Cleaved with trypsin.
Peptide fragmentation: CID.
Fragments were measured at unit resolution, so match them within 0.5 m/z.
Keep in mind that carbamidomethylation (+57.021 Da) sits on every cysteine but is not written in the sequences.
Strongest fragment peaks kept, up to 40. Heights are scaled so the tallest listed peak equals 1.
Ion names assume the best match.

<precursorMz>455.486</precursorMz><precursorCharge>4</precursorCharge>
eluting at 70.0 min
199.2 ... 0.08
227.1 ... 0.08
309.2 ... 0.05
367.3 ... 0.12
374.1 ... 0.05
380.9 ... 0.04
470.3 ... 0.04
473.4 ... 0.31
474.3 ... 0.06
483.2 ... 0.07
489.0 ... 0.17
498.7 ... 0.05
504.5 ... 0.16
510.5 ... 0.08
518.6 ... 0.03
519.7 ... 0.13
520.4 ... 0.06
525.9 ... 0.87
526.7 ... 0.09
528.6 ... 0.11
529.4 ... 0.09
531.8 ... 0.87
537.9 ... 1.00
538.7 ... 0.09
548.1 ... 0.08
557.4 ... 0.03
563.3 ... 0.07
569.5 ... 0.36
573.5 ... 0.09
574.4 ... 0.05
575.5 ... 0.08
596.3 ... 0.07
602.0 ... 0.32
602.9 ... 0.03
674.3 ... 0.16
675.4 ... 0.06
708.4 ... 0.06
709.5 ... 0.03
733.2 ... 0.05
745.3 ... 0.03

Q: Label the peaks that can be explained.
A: 483.2 [y4], 596.3 [y5], 367.3 [y6++], 473.4 [y8++], 537.9 [y9++], 573.5 [y10++], 602.0 [y11++], 489.0 [y13+++], 531.8 [y14+++], 569.5 [y15+++], 227.1 [b2], 470.3 [b4], 674.3 [b6], 745.3 [b7], 199.2 [a2]

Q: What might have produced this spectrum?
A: ILQDM[Oxidation]GAEVIHLGHNR, near certain, 99%

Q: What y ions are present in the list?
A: y4, y5, y6, y8, y9, y10, y11, y13, y14 and y15.